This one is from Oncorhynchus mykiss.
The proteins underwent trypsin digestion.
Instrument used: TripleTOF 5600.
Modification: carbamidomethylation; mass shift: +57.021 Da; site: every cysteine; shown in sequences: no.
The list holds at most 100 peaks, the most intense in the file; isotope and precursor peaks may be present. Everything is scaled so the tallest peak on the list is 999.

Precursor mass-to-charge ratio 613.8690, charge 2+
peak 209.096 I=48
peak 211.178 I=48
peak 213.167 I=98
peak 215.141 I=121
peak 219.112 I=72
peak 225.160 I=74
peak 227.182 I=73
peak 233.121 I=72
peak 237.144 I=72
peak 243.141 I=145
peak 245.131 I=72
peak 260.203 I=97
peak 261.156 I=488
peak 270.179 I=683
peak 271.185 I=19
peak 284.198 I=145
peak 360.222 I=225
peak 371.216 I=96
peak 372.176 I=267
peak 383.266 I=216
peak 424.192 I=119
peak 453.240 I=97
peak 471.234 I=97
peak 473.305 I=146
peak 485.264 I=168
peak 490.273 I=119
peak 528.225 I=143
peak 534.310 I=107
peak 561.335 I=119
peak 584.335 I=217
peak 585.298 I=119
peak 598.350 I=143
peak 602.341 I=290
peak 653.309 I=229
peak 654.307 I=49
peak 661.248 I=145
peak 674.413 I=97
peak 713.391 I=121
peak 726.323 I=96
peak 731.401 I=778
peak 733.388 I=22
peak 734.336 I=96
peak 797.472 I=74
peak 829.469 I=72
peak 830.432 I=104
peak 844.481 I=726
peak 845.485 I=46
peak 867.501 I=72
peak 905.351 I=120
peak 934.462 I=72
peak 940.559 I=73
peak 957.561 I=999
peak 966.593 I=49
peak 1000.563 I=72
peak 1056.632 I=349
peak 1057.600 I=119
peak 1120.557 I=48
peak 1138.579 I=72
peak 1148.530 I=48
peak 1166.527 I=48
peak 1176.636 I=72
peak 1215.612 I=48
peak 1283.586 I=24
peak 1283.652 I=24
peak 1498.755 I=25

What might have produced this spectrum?
GIVLLEELVNK
Confidence: 0.99

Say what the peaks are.
261.156 y2
270.179 b3
271.185 b3 13C
360.222 y3
372.176 int LEE
383.266 b4
473.305 y4
485.264 int LLEE
584.335 y5-H2O
602.341 y5
713.391 y6-H2O
731.401 y6
844.481 y7
845.485 y7 13C
957.561 y8
966.593 b9
1056.632 y9